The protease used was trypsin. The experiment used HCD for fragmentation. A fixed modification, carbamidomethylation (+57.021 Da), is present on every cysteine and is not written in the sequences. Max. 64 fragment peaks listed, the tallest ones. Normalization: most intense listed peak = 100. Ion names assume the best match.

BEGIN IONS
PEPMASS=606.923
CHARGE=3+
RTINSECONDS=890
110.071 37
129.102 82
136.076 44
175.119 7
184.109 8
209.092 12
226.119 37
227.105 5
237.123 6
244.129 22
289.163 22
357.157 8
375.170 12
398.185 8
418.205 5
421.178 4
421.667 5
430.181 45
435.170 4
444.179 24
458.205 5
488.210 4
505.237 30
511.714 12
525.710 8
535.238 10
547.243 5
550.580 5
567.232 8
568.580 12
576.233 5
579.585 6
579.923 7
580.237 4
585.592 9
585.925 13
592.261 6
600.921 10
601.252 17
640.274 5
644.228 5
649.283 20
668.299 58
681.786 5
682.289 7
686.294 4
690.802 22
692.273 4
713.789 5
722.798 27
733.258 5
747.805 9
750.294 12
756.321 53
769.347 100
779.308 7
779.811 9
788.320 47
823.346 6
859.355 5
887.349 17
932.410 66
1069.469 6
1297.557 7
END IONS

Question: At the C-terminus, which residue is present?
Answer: R, that is, arginine.

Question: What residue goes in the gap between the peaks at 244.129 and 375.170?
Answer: The distance between the peaks is 131.041, which fits the residue mass of methionine (M), 131.040.

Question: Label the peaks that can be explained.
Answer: Imm-H at 110.071, Imm-Y at 136.076, y1 at 175.119, b2-H2O at 226.119, b2-NH3 at 227.105, b2 at 244.129, y2 at 289.163, b3-H2O at 357.157, b3 at 375.170, y3 at 418.205, b8-H2O^2 at 435.170, b8^2 at 444.179, b4-CH4SO at 458.205, y4-NH3 at 488.210, y4 at 505.237, b9^2 at 525.710, y8^2 at 535.238, b10-H2O^2 at 567.232, y14^3 at 568.580, b10^2 at 576.233, precursor-CH4SO^3 at 585.592, precursor-CH4SO^3 M+1 at 585.925, y10^2 at 592.261, precursor-H2O^3 at 600.921, precursor-NH3^3 at 601.252, y11-H2O^2 at 640.274, y11^2 at 649.283, y5 at 668.299, b7-CH4SO at 686.294, y12-CH4SO^2 at 690.802, b12-H2O^2 at 692.273, y12-H2O^2 at 713.789, y12^2 at 722.798, b7-NH3 at 733.258, b7 at 750.294, y13-CH4SO^2 at 756.321, y6 at 769.347, y13-H2O^2 at 779.308, y13-NH3^2 at 779.811, y13^2 at 788.320, a8 at 859.355, b8 at 887.349, y7 at 932.410, y8 at 1069.469, y11 at 1297.557

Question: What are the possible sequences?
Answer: DKMM[Oxidation]NGGHYTYSENR
Probability: 99%